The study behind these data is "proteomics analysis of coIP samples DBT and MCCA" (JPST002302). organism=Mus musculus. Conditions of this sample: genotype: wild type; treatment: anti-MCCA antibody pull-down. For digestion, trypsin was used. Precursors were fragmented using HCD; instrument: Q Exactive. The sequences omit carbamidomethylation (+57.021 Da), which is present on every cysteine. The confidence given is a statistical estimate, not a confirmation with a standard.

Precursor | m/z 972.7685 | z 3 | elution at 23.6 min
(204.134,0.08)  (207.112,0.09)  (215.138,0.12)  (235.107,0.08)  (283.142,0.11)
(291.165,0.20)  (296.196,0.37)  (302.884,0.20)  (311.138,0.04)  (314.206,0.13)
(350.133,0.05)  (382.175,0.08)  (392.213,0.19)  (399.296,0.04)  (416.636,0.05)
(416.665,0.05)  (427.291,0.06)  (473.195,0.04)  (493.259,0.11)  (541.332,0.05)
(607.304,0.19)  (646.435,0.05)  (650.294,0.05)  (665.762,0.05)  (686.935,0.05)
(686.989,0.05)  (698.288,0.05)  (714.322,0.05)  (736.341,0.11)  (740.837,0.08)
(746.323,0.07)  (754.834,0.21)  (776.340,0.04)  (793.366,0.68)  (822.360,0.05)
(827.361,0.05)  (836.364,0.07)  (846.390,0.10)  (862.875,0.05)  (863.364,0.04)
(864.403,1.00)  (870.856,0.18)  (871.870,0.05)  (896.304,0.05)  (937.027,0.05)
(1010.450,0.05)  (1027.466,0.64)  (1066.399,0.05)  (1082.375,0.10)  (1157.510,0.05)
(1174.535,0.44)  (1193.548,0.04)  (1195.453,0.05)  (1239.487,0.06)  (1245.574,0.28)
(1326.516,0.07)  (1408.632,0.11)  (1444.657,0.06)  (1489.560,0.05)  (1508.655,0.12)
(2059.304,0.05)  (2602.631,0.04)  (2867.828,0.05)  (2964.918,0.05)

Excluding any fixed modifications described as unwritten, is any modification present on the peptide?
Yes. Modification list: oxidation on M6 and oxidation on M7.

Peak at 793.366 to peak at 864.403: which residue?
The difference is 71.037, which corresponds to alanine (A), residue mass 71.037.

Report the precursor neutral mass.
2915.284 Da, the result of (m/z minus 1.00728) times 3.

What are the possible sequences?
LTVLNM[+15.9949]M[+15.9949]KDDEGEYAFYAGENTTSGK (confidence 99%)

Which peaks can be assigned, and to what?
204.134 (y2); 207.112 (internal-YA-CO); 215.138 (b2); 235.107 (internal-YA); 283.142 (internal-FY-CO); 291.165 (y3); 296.196 (b3-H2O); 311.138 (internal-FY); 314.206 (b3); 350.133 (internal-GEY); 382.175 (internal-YAF); 392.213 (y4); 399.296 (a4); 427.291 (b4); 493.259 (y5); 541.332 (b5); 607.304 (y6); 736.341 (y7); 746.323 (b13-NH3^2); 754.834 (b13^2); 776.340 (y8-NH3); 793.366 (y8); 827.361 (b14-H2O^2); 836.364 (b14^2); 846.390 (y9-H2O); 862.875 (b15-H2O^2); 863.364 (b15-NH3^2); 864.403 (y9); 1010.450 (y10-NH3); 1027.466 (y10); 1157.510 (y11-NH3); 1174.535 (y11); 1193.548 (b10); 1245.574 (y12); 1408.632 (y13); 1444.657 (b13-CH4SO); 1508.655 (b13)